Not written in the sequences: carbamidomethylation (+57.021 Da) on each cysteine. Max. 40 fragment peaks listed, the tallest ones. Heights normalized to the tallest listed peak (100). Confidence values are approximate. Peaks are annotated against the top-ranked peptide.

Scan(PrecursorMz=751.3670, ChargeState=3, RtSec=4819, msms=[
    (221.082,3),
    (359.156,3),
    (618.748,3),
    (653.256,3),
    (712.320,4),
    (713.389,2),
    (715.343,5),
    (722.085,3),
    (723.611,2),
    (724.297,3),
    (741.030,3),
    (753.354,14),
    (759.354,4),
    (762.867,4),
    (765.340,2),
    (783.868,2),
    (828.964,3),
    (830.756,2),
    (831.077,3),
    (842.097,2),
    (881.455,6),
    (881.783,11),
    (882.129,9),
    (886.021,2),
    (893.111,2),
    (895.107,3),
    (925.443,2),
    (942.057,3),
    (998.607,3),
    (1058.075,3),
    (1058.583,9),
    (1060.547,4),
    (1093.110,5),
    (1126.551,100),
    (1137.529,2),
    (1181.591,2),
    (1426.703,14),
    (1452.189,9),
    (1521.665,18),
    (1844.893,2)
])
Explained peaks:
1126.551 → p^2+
Candidate: ETDELTVEQIEDIENSFLK
Match probability: 0.55
Runners-up: MITFLYNDVRMRCFTER (0.10)
Different peptides fit this precursor.

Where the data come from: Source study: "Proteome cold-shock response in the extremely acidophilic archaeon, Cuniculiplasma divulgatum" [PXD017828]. Source species: Cuniculiplasma divulgatum. Experimental condition: strain: S5 (JCM 30642T); material: cells; medium: modified DSMZ medium 88. enzyme=trypsin.